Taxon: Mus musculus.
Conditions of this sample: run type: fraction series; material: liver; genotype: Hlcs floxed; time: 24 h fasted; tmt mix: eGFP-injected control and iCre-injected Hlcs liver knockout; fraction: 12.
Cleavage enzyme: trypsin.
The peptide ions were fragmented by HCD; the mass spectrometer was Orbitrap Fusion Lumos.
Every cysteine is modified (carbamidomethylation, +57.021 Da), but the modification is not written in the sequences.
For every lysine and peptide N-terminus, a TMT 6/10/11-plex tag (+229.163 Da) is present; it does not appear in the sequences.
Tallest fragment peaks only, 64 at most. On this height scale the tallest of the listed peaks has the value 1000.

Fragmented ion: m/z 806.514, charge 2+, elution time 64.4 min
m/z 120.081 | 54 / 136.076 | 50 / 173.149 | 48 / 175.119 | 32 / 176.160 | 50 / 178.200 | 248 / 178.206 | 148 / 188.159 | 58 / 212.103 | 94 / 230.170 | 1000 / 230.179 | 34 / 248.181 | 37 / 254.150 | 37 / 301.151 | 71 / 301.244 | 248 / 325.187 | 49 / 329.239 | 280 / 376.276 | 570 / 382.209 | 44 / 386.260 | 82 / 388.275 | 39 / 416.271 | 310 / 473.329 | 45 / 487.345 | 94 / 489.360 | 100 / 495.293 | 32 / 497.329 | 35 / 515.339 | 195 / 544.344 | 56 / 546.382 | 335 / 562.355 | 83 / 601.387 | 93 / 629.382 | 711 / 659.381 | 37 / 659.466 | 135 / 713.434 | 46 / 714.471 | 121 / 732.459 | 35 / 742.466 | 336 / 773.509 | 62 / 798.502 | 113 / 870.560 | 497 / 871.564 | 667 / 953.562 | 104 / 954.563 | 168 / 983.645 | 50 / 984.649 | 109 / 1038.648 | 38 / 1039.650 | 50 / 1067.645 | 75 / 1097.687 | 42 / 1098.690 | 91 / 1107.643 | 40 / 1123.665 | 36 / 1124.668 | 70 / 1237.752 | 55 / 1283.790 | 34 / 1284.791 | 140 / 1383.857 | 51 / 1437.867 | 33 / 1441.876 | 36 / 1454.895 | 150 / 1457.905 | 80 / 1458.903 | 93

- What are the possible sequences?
  VSVNLPNIGIK
Certainty: almost certain, 99%

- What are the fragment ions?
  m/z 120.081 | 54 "none" / 136.076 | 50 "none" / 173.149 | 48 "none" / 175.119 | 32 "none" / 176.160 | 50 "none" / 178.200 | 248 "none" / 178.206 | 148 "none" / 188.159 | 58 "none" / 212.103 | 94 "internal PN" / 230.170 | 1000 "whole tag" / 230.179 | 34 "none" / 248.181 | 37 "none" / 254.150 | 37 "none" / 301.151 | 71 "internal SVN" / 301.244 | 248 "a1" / 325.187 | 49 "internal NLP" / 329.239 | 280 "b1" / 376.276 | 570 "y1" / 382.209 | 44 "internal PNIG" / 386.260 | 82 "none" / 388.275 | 39 "a2" / 416.271 | 310 "b2" / 473.329 | 45 "none" / 487.345 | 94 "a3" / 489.360 | 100 "y2" / 495.293 | 32 "internal PNIGI" / 497.329 | 35 "b3-H2O" / 515.339 | 195 "b3" / 544.344 | 56 "none" / 546.382 | 335 "y3" / 562.355 | 83 "none" / 601.387 | 93 "a4" / 629.382 | 711 "b4" / 659.381 | 37 "none" / 659.466 | 135 "y4" / 713.434 | 46 "none" / 714.471 | 121 "a5" / 732.459 | 35 "none" / 742.466 | 336 "b5" / 773.509 | 62 "y5" / 798.502 | 113 "none" / 870.560 | 497 "y6" / 871.564 | 667 "none" / 953.562 | 104 "b7" / 954.563 | 168 "none" / 983.645 | 50 "y7" / 984.649 | 109 "none" / 1038.648 | 38 "none" / 1039.650 | 50 "none" / 1067.645 | 75 "none" / 1097.687 | 42 "y8" / 1098.690 | 91 "none" / 1107.643 | 40 "none" / 1123.665 | 36 "b9" / 1124.668 | 70 "none" / 1237.752 | 55 "none" / 1283.790 | 34 "y10" / 1284.791 | 140 "none" / 1383.857 | 51 "none" / 1437.867 | 33 "none" / 1441.876 | 36 "none" / 1454.895 | 150 "none" / 1457.905 | 80 "none" / 1458.903 | 93 "none"